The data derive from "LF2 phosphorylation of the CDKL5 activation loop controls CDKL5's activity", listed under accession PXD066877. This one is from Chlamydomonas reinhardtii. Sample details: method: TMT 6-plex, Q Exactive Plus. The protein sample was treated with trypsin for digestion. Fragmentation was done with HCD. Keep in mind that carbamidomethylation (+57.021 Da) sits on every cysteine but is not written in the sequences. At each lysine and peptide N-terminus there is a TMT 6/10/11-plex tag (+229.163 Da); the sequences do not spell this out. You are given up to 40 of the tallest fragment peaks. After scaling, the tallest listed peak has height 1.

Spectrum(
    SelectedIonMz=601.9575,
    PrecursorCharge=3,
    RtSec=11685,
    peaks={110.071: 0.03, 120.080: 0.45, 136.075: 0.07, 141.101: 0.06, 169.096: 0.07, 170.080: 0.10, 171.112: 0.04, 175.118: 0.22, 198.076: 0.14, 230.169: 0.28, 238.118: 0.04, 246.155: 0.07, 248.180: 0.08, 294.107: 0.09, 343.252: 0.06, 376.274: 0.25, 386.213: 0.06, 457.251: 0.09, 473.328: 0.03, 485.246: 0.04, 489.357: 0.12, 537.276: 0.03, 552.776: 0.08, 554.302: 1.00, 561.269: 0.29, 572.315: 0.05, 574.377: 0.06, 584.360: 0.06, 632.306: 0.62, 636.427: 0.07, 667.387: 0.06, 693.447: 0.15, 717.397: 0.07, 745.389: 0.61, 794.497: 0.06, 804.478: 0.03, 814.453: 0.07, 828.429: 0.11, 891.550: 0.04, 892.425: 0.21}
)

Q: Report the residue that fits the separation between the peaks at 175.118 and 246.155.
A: A residue mass of 71.037, that of alanine (A), matches the observed gap of 71.037.

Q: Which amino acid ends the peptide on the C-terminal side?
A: Arginine [R].

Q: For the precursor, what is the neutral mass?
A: Applying (m/z − 1.00728) × 3 yields 1802.851 Da.

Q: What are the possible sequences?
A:
1. DTDAIM(+15.99)FLPAAS(+79.97)AR - very strong

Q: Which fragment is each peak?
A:
- y6-H3PO4, 554.302
- b4, 632.306
- b5, 745.389
- Imm-F, 120.080
- b3, 561.269
- whole tag, 230.169
- y1, 175.118
- b6, 892.425
- y3-H2O 2+, 198.076
- b6-CH4SO, 828.429
- y5-H3PO4, 457.251
- int. PA, 169.096
- a5, 717.397
- y2, 246.155
- y8-H3PO4, 814.453
- y7-H3PO4, 667.387
- int. PA-CO, 141.101
- y4-H3PO4, 386.213

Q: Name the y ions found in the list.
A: y1 and y2.

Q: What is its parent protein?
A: Nephrocystin 3-like N-terminal domain-containing protein (CHLRE_05g236250v5, A0A2K3DSS7), residues 1269 to 1282.

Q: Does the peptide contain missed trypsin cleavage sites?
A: None were missed.